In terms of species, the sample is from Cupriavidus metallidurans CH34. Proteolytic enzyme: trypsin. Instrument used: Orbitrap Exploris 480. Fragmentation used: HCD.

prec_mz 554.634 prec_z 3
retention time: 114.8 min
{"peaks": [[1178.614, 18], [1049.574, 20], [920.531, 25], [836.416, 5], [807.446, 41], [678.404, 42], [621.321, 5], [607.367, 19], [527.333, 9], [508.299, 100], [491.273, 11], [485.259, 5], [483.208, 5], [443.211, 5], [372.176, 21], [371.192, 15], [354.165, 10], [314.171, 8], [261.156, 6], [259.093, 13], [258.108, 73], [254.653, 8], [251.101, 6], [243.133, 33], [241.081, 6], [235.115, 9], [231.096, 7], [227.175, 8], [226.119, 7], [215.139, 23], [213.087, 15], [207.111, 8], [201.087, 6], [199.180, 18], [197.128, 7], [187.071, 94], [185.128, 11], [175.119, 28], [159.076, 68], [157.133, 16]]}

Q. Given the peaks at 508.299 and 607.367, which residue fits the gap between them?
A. The spacing comes out at 99.068. That corresponds to valine (V), residue mass 99.068.

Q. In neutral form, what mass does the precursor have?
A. The expression (m/z − 1.00728) × 3 evaluates to 1660.880 Da.

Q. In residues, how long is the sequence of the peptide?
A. A total of 15 residues.

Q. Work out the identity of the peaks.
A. 175.119 (y1+ +R) | 508.299 (y4+ +PHV) | 254.653 (y4++) | 607.367 (y5+ +V) | 678.404 (y6+ +A) | 807.446 (y7+ +E) | 920.531 (y8+ +L) | 1049.574 (y9+ +E) | 1178.614 (y10+ +E) | 187.071 (b2+ +DA) | 258.108 (b3+ +A) | 371.192 (b4+ +L) | 491.273 (y4-NH3+) | 159.076 (a2+) | 157.133 (int AL-CO) | 185.128 (int AL) | 197.128 (int VP) | 199.180 (int LI-CO) | 201.087 (int EA) | 215.139 (int IE-CO) | 227.175 (int LI) | 231.096 (int EE-CO) | 241.081 (int EE-H2O) | 243.133 (int IE) | 259.093 (int EE) | 314.171 (int LEA) | 354.165 (int IEE-H2O) | 372.176 (int IEE) | 443.211 (int ELEA) | 485.259 (int LIEE)

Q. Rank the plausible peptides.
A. DAALIEELEAVPHVR, probability 0.99

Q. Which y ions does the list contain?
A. y1, y4, y5, y6, y7, y8, y9 and y10.